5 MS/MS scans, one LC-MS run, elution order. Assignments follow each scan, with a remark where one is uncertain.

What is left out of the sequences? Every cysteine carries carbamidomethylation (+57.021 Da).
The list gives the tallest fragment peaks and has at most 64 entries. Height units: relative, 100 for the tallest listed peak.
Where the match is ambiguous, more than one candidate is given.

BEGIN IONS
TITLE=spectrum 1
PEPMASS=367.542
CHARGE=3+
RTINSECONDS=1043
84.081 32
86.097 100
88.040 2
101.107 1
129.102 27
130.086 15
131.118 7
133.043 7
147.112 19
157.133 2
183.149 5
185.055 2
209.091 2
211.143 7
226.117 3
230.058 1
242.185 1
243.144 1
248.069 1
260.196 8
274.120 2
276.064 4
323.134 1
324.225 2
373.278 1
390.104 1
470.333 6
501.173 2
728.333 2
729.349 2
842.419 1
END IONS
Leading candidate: not identified

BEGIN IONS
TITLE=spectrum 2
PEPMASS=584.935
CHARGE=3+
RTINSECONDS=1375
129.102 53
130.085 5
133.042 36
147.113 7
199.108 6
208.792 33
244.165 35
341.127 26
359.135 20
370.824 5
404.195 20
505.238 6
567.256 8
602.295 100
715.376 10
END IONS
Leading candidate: SKCMSNCGLIPTCPK
Probability: 0.90
Mods: only the fixed ones
Intensity explained: 81%
Fragment assignments:
- 129.102: y1-H2O
- 130.085: y1-NH3
- 133.042: imm(C(cam))
- 147.113: y1
- 199.108: b2-NH3
- 244.165: y2
- 359.135: b3-NH3
- 404.195: y3
- 505.238: y4
- 602.295: y5
- 715.376: y6

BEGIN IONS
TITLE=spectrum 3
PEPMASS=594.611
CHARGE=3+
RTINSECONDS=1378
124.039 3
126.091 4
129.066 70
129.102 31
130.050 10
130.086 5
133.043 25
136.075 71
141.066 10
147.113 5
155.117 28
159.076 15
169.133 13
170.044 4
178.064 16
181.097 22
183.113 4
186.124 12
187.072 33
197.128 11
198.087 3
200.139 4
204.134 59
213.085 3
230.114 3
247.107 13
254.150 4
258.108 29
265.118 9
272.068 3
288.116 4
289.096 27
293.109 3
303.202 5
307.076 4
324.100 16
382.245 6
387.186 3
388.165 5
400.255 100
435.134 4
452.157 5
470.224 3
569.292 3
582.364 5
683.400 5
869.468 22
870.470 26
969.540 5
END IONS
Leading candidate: unidentified

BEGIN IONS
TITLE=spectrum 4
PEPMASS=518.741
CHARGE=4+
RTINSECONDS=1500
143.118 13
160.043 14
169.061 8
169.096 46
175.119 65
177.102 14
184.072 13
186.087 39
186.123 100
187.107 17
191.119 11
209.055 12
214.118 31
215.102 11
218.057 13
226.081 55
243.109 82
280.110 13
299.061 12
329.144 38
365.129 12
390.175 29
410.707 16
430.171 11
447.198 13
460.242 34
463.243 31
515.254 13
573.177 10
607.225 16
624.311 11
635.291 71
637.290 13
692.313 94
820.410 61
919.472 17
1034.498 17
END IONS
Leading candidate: unidentified

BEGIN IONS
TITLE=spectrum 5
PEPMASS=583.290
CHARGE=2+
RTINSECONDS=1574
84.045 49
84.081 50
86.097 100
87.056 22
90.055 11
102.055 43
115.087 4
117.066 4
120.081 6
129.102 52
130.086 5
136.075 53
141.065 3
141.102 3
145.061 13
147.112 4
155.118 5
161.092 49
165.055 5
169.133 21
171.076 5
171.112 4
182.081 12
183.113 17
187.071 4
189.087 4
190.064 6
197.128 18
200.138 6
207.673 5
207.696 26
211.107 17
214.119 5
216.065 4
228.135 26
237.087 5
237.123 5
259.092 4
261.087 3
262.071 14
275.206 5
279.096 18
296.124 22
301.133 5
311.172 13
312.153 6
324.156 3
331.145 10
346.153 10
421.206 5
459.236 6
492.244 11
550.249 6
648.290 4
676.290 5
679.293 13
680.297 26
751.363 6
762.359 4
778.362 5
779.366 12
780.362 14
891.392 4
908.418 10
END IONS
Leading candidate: not identified

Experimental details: Conditions of this sample: organism: Hemiscolopendra marginata; material: whole venom; extract: tryptic digest with spiked E. coli protein standards. Protease: trypsin. The instrument in this experiment was Q Exactive HF.